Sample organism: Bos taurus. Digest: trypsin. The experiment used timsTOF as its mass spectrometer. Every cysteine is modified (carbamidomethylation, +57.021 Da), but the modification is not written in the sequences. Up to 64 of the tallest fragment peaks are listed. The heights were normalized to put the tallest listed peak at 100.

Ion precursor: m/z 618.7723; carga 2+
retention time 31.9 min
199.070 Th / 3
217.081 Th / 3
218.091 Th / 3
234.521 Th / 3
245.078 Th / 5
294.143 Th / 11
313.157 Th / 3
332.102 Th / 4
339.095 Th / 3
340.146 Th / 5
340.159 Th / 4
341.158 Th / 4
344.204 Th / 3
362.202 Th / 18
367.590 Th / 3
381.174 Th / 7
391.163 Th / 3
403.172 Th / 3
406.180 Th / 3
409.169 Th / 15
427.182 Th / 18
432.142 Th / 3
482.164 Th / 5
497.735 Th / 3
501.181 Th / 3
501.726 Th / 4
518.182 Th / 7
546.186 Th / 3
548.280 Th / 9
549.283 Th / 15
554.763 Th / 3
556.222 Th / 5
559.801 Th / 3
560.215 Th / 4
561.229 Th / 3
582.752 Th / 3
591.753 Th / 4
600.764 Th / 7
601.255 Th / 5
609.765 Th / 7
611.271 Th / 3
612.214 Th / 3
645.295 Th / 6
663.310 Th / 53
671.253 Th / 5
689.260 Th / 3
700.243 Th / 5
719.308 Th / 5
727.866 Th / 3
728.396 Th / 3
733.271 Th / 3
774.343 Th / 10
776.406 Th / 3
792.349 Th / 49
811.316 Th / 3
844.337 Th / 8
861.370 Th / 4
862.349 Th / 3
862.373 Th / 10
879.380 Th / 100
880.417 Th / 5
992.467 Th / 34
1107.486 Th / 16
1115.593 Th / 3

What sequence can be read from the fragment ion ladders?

At charge 2+, a precursor m/z of 618.7723 gives a neutral mass of 1235.530 Da.

We read the y series from the C-terminus, starting from water plus a proton (19.018):
y ion 362.202: +343.184 = a gap that this step does not resolve
y ion 548.280: +186.078 = W
y ion 663.310: +115.030 = D
y ion 792.349: +129.039 = E
y ion 879.380: +87.031 = S
y ion 992.467: +113.087 = L/I
y ion 1107.486: +115.019 = D
From the final y ion to the full peptide (MH+): 129.05 = E

Series: b; read from: N-terminus; start: a proton (1.007):
b2 245.078: +244.071 = a gap that fits D + E, or M(+15.99) + P (order open)
b ion 689.260: +444.182 = a gap that this step does not resolve

These steps get as far as EDLSEDW<gap 343.184>, leaving the gaps open. I and L are not distinguished.

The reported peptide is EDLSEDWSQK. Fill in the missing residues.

SQK accounts for the 343.184 gap (calc. 343.186).
Peptide mass: 1235.531 Da (calculated).

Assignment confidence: 99%
Ions assigned: 362.20 y3 | 548.28 y4 | 663.31 y5 | 792.35 y6 | 879.38 y7 | 992.47 y8 | 1107.49 y9 | 245.08 b2 | 689.26 b6 | 645.30 y5-H2O | 774.34 y6-H2O | 861.37 y7-H2O | 862.35 y7-NH3 | 340.15 b3-H2O | 427.18 b4-H2O | 556.22 b5-H2O | 671.25 b6-H2O | 217.08 a2 | 609.77 precursor-H2O++